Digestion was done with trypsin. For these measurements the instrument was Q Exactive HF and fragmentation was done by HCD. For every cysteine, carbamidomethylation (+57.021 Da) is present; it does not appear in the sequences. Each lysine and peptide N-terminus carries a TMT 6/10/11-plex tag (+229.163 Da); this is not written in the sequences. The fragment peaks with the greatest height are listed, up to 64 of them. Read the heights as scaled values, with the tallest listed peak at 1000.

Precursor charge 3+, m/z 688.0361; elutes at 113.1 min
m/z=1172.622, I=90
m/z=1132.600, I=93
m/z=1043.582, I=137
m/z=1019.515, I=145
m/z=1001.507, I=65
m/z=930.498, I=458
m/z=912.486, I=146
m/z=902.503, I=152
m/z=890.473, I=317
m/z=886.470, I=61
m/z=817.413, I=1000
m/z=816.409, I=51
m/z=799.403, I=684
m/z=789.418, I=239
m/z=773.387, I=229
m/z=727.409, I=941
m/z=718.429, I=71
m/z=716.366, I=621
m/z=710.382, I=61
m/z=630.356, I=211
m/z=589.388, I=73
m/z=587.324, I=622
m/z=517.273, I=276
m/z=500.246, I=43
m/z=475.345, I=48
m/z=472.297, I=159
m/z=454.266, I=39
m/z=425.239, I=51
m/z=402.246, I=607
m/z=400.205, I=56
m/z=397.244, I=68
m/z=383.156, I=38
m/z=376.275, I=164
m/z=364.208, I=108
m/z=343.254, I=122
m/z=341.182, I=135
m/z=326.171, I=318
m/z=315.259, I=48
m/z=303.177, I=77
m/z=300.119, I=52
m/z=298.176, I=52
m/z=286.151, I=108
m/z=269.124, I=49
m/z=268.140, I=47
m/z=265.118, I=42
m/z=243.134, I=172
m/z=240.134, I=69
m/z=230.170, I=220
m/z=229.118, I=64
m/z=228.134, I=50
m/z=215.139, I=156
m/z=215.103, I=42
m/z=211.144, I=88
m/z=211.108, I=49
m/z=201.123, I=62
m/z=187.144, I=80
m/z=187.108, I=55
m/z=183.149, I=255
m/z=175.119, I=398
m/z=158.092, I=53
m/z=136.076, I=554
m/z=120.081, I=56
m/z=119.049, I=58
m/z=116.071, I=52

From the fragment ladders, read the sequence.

Converting the precursor at m/z 688.0361 (3+) to neutral mass gives 2061.086 Da.

The y series goes from the C-terminus, and its starting value is water plus a proton (19.018):
y1 175.119: +156.101 = R
y2 303.177: +128.058 = Q
y3 402.246: +99.069 = V
y4 517.273: +115.027 = D
y5 630.356: +113.083 = L/I
y6 727.409: +97.053 = P
y7 890.473: +163.064 = Y
y8 1019.515: +129.042 = E
y9 1132.600: +113.085 = L/I
MH+ exceeds the last y ion by 929.49, corresponding to a gap (residues unknown)

b series read N-terminus first; origin at a proton (1.007):
b1 343.254: +342.247 = L/I with the terminal +229.16
b2 472.297: +129.043 = E
b3 587.324: +115.027 = D
b4 716.366: +129.042 = E
b5 817.413: +101.047 = T
b6 930.498: +113.085 = L/I
b7 1043.582: +113.084 = L/I
b8 1172.622: +129.040 = E

The spectrum is assigned to LEDETILEYPIDVQR, calculated mass 2061.083 Da. Note that the steps do not separate L from I.

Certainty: 0.99
Peaks accounted for: 136.076 imm Y; 158.092 y1-NH3; 175.119 y1; 183.149 int(PI-CO); 187.108 int(DV-CO); 187.144 int(TI-CO); 201.123 int(ID-CO); 211.144 int(PI); 215.103 int(DV); 215.139 int(TI); 228.134 int(VQ); 229.118 int(ID); 230.170 tag ion; 243.134 int(LE); 286.151 y2-NH3; 303.177 y2; 315.259 a1; 326.171 int(PID); 343.254 b1; 364.208 y6(2+); 402.246 y3; 425.239 int(PIDV); 472.297 b2; 500.246 y4-NH3; 517.273 y4; 587.324 b3; 630.356 y5; 710.382 y6-NH3; 716.366 b4; 727.409 y6; 789.418 a5; 799.403 b5-H2O; 817.413 b5; 890.473 y7; 902.503 a6; 912.486 b6-H2O; 930.498 b6; 1001.507 y8-H2O; 1019.515 y8; 1043.582 b7; 1132.600 y9; 1172.622 b8